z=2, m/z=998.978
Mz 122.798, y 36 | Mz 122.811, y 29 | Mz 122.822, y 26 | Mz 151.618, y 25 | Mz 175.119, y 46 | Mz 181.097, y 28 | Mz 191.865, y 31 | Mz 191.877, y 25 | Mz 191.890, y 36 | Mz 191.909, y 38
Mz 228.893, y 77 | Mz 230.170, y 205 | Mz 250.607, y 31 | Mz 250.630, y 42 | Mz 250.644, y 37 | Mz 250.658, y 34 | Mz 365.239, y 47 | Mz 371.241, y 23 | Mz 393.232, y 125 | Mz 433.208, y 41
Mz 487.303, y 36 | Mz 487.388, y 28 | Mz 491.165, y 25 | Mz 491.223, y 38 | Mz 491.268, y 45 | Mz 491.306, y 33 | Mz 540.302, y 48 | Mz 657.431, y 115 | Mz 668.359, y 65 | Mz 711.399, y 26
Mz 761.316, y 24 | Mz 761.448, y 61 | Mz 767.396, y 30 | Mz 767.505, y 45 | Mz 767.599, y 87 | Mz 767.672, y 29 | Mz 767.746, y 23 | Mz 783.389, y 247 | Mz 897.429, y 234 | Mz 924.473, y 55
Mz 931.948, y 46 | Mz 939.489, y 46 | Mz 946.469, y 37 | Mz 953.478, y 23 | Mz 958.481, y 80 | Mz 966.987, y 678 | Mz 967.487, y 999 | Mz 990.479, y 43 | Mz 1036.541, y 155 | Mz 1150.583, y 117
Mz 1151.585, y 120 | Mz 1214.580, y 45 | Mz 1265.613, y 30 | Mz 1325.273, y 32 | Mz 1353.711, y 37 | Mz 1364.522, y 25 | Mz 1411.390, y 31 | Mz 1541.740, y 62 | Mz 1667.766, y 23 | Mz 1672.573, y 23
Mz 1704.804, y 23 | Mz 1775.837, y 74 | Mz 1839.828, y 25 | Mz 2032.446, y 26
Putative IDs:
- (+229.16)-YFQDNPPVNEEM(+15.99)LR, probability 90%
Modified residues: a TMT 6/10/11-plex tag on the N-terminus and oxidation on M12
Chemical formula: C85[13C]4H134N21[15N]O28S
Observed mass: 1995.941 Da
Marked peaks:
175.119 → y1 +R
1214.580 → y10
393.232 → b1 +(+229.16)-Y
540.302 → b2 +F
668.359 → b3 +Q
783.389 → b4 +D
897.429 → b5 +N
371.241 → y3-CH4SO
939.489 → y8-CH4SO
1036.541 → y9-CH4SO
1150.583 → y10-CH4SO
1265.613 → y11-CH4SO
365.239 → a1
966.987 → parent-CH4SO^2
990.479 → parent-NH3^2
230.170 → tag ion
967.487 → parent-CH4SO^2 isotope
1151.585 → y10-CH4SO isotope

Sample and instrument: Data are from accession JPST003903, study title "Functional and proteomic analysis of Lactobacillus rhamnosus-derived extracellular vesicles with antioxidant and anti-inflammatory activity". The sample was prepared from Lacticaseibacillus rhamnosus. The sample: strain: BS-Pro-8 (KCTC 15876BP); material: bacterial vesicles (extracellular vesicles and cell-derived vesicles, pooled); method: TMT 6-plex, nano-LC C18, Orbitrap Exploris 480; tmt channels: extracellular vesicles and cell-derived vesicles. Digested with trypsin. Fragmentation method: HCD.